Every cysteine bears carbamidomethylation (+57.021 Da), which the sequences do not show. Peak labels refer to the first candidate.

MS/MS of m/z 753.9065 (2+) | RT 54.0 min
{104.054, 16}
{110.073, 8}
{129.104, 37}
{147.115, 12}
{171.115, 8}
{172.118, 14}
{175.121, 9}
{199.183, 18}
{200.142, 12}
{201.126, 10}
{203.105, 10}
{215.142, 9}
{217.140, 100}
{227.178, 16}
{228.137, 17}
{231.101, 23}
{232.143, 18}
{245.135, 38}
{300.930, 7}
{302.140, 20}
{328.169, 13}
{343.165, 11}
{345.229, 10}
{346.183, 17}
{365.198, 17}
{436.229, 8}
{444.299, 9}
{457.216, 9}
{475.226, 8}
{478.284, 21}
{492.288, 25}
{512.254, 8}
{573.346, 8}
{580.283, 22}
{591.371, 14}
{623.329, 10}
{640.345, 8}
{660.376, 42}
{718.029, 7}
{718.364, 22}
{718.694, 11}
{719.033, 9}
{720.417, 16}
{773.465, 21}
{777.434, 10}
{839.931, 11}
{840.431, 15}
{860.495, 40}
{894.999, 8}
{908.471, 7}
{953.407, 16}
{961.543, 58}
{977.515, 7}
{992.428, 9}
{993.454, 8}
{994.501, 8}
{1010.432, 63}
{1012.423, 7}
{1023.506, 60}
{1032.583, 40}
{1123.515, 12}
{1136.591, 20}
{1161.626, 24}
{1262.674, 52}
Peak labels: M immonium = 104.05, internal LG = 171.12, y1 = 175.12, internal SI = 201.13, internal TE-CO = 203.11, internal IT = 215.14, a2 = 217.14, internal TE = 231.10, y2 = 232.14, b2 = 245.14, internal TEA = 302.14, y3 = 345.23, b3 = 346.18, y4 = 444.30, b4-H2O = 457.22, b4 = 475.23, y5 = 573.35, y12-NH3 2+ = 623.33, y6 = 660.38, y7 = 773.47, y8 = 860.50, y9 = 961.54, y10 = 1032.58, y11 = 1161.63, y12 = 1262.67
Interpretation: MITEATSISEVLGR
Match confidence: almost certain, 99%
Runners-up: -
Modifications: none; Error: +14.9 ppm; Intensity explained: 50%; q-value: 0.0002; Source protein: NlpC/P60 family protein (RAK27_11620, A0AAW9K0P7); Neutral mass: 1505.798 Da

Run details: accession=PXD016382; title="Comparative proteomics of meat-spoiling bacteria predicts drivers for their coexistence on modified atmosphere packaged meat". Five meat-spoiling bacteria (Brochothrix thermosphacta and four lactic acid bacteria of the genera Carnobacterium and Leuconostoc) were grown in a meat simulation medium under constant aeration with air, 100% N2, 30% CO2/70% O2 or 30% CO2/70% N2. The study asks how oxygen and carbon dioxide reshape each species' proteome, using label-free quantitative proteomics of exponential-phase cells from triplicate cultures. The sample: material: bacterial cells; medium: meat simulation medium; time: exponential growth phase. The protein sample was treated with trypsin for digestion. The fragmentation method was HCD, and the measurements were made on Q Exactive HF-X.